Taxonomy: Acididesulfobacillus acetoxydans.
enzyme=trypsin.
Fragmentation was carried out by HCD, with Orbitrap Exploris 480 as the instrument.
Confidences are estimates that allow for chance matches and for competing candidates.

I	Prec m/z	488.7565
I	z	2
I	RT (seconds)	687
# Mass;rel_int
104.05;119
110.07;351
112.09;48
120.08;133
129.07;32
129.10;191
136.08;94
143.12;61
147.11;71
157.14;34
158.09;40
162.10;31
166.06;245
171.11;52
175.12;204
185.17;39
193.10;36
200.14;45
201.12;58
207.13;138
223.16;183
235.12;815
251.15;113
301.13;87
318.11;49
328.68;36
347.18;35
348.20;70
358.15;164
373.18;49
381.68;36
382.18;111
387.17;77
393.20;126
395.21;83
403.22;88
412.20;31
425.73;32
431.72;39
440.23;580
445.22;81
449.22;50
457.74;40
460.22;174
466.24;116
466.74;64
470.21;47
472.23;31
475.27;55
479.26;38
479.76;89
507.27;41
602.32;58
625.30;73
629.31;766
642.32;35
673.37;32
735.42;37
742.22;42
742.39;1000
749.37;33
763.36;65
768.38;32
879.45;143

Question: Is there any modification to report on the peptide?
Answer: Negative.

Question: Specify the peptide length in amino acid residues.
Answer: Length: 8 residues.

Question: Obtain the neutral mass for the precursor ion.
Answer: 975.498 Da, from (m/z − 1.00728) × 2.

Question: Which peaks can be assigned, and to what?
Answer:
| m/z | ion |
|---|---|
| 742.39 | y_6 |
| 235.12 | b_2 |
| 629.31 | y_5 |
| 440.23 | y_7++ |
| 110.07 | imm(H) |
| 175.12 | y_1 |
| 223.16 | int HI-CO |
| 879.45 | y_7 |
| 207.13 | a_2 |
| 466.24 | y_4 |
| 251.15 | int HI |
| 136.08 | imm(Y) |
| 395.21 | y_3 |
| 348.20 | b_3 |
| 449.22 | y_4-NH3 |
| 112.09 | imm(R-NH3) |
| 158.09 | y_1-NH3 |
| 431.72 | y_7-NH3++ |
| 129.07 | int AG |

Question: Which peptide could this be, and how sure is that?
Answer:
- PHIYAGYR	99%

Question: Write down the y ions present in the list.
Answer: y1, y3, y4, y5, y6 and y7.

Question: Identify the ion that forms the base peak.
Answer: Identity of m/z 742.39: y_6 - the last 6 residues (IYAGYR), charge 1+.

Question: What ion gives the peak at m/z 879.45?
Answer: m/z 879.45 is identified as y_7, representing the last 7 residues (HIYAGYR), charge 1+.

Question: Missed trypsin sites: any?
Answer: Zero missed sites.